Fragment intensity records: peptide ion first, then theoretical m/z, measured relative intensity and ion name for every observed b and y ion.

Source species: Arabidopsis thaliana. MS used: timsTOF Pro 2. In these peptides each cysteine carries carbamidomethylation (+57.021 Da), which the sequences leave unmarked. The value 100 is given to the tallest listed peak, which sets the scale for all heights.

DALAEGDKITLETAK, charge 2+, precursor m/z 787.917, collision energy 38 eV
300.1554 [100.0%] b3
371.1925 [100.0%] b4
561.3243 [43.9%] y5
662.3719 [46.0%] y6
775.4560 [20.1%] y7
903.5510 [6.5%] y8
913.4625 [64.7%] b9
1014.5102 [71.9%] b10
1075.5994 [77.0%] y10
1204.6420 [58.3%] y11
1256.6368 [70.5%] b12
1275.6791 [46.8%] y12
1357.6846 [6.5%] b13

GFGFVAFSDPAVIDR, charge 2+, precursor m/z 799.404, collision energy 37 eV
403.2299 [78.2%] y3
409.1870 [6.8%] b4
508.2554 [63.1%] b5
579.2925 [77.4%] b6
670.3882 [77.4%] y6
726.3610 [96.2%] b7
785.4152 [71.4%] y7
813.3930 [41.4%] b8
872.4472 [60.2%] y8
1019.5156 [100.0%] y9
1090.5527 [75.2%] y10
1189.6212 [36.8%] y11
1195.5782 [66.2%] b12
1393.7111 [30.8%] y13

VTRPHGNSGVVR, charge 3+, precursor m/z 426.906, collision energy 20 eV
296.1717 [67.8%] b5 2+
373.2558 [71.0%] y3
381.7039 [22.4%] b7 2+
413.2199 [8.2%] y8 2+
453.7307 [42.0%] b9 2+
454.2773 [10.6%] b4
461.7463 [51.4%] y9 2+
517.3093 [17.7%] y5
539.7969 [43.1%] y10 2+
590.3207 [100.0%] y11 2+
591.3362 [19.2%] b5
631.3522 [14.5%] y6
688.3737 [54.9%] y7
922.4854 [25.5%] y9

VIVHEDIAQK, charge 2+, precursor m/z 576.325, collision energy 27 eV
213.1598 [86.8%] b2
459.2926 [85.9%] y4
693.3566 [56.2%] b6
703.3621 [74.4%] y6
806.4407 [58.7%] b7
840.4210 [100.0%] y7
877.4778 [65.3%] b8
939.4894 [77.7%] y8
1005.5364 [65.3%] b9

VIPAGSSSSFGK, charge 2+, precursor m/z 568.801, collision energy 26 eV
351.2027 [20.6%] y3
381.2496 [10.7%] b4
438.2347 [14.5%] y4
525.2667 [14.4%] y5
612.2988 [12.8%] y6
699.3308 [14.8%] y7
756.3522 [56.2%] y8
827.3893 [46.4%] y9
924.4421 [100.0%] y10
990.4891 [14.7%] b11

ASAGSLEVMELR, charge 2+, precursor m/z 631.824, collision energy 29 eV
374.1670 [95.0%] b5
417.2456 [76.3%] y3
487.2511 [100.0%] b6
548.2861 [80.6%] y4
616.2937 [74.1%] b7
647.3545 [71.2%] y5
715.3621 [48.2%] b8
776.3971 [67.6%] y6
889.4811 [51.8%] y7
976.5132 [56.8%] y8
1033.5347 [55.4%] y9

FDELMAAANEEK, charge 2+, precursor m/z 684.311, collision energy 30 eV
392.1452 [53.1%] b3
505.2293 [57.2%] b4
519.2409 [55.2%] y4
590.2780 [55.2%] y5
636.2698 [67.6%] b5
661.3151 [55.9%] y6
707.3069 [35.2%] b6
732.3522 [75.9%] y7
849.3811 [100.0%] b8
863.3928 [64.2%] y8
976.4768 [92.4%] y9
1105.5194 [31.0%] y10

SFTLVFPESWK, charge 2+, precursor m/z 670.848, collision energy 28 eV
420.2242 [61.2%] y3
449.2395 [53.1%] b4
548.3079 [24.5%] b5
646.3195 [57.1%] y5
695.3763 [68.4%] b6
793.3879 [68.4%] y6
892.4564 [85.7%] y7
1005.5404 [100.0%] y8
1106.5880 [70.4%] y9

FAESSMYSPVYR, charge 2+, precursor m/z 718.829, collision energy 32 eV
534.3035 [100.0%] y4
621.3355 [47.1%] y5
653.2599 [71.4%] b6
784.3988 [75.7%] y6
915.4393 [60.0%] y7
1002.4713 [87.2%] y8
1089.5034 [28.6%] y9

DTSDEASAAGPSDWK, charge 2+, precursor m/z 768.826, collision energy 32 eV
419.1409 [53.9%] b4
548.1835 [58.7%] b5
619.2206 [100.0%] b6
632.3038 [40.6%] y5
689.3253 [50.3%] y6
706.2526 [59.4%] b7
760.3624 [21.0%] y7
777.2897 [74.8%] b8
831.3995 [23.8%] y8
848.3268 [57.3%] b9
918.4316 [83.2%] y9
989.4687 [34.3%] y10
1118.5112 [33.6%] y11